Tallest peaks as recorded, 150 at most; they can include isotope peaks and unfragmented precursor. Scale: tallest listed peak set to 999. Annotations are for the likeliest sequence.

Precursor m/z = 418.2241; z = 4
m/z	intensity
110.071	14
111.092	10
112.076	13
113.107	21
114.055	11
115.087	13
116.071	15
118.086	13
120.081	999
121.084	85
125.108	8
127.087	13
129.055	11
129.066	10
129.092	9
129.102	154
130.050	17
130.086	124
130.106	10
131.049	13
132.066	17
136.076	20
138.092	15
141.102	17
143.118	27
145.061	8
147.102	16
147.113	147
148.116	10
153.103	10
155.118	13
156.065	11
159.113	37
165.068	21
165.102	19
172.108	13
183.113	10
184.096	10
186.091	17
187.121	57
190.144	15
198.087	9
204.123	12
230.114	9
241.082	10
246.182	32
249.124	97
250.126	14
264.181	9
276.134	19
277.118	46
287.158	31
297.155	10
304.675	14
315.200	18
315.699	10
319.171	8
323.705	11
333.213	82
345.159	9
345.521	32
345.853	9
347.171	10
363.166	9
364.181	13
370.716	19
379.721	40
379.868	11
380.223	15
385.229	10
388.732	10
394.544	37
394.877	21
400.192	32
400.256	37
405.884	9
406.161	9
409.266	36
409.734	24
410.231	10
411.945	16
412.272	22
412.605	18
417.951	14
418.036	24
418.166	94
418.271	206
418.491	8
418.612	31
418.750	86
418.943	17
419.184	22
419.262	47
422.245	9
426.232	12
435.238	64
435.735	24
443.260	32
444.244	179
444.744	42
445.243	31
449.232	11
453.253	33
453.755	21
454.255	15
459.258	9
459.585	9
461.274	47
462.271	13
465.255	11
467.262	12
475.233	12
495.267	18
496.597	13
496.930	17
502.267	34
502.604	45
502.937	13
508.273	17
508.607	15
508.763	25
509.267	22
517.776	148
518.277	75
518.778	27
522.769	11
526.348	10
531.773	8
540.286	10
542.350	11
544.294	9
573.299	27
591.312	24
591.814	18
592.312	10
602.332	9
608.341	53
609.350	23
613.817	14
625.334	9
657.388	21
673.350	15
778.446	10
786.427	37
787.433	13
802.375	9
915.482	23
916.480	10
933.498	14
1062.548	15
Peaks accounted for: [(120.081, "immonium F"), (121.084, "immonium F isotope"), (129.066, "int(AG)"), (129.102, "y1-H2O"), (130.086, "y1-NH3"), (130.106, "y1-H2O isotope"), (147.113, "y1"), (148.116, "y1 isotope"), (246.182, "y2"), (249.124, "a2"), (250.126, "a2 isotope"), (276.134, "int(FQ)"), (277.118, "b2"), (304.675, "y5^2+"), (315.200, "y3-H2O"), (333.213, "y3"), (345.159, "int(FQS-H2O)"), (363.166, "int(FQS)"), (406.161, "b3"), (422.245, "y11^3+"), (443.260, "y4-H2O"), (444.244, "y4-NH3"), (461.274, "y4"), (465.255, "y12^3+"), (475.233, "b8^2+"), (508.273, "y13^3+"), (508.607, "y13^3+ isotope"), (522.769, "b9-H2O^2+"), (531.773, "b9^2+"), (591.312, "y5-NH3"), (592.312, "y5-NH3 isotope"), (608.341, "y5"), (778.446, "y7"), (1062.548, "b9")]
Possible identities:
* FEEMRKAGIFQSVK	99%
Modifications: none | Mass error: +0.9 ppm | Cleavages seen: 10 of 13 | Source protein: Cytochrome c oxidase subunit 6C (COX6C, P09669) | Protein's organism: Homo sapiens | Neutral mass: 1668.867 Da

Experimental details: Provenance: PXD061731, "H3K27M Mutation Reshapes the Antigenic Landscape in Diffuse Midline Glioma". Species of origin: Homo sapiens. Conditions of this sample: strain: BT245; material: cells; genotype: H3K27M knockout (mutant H3F3A allele disrupted); health: diffuse midline glioma, H3K27-altered; treatment: untreated; medium: tumour stem medium; extract: HLA class I immunoprecipitation (W6/32). Digestion: none; peptides measured without protease treatment. Acquisition: HCD on Orbitrap Exploris 480.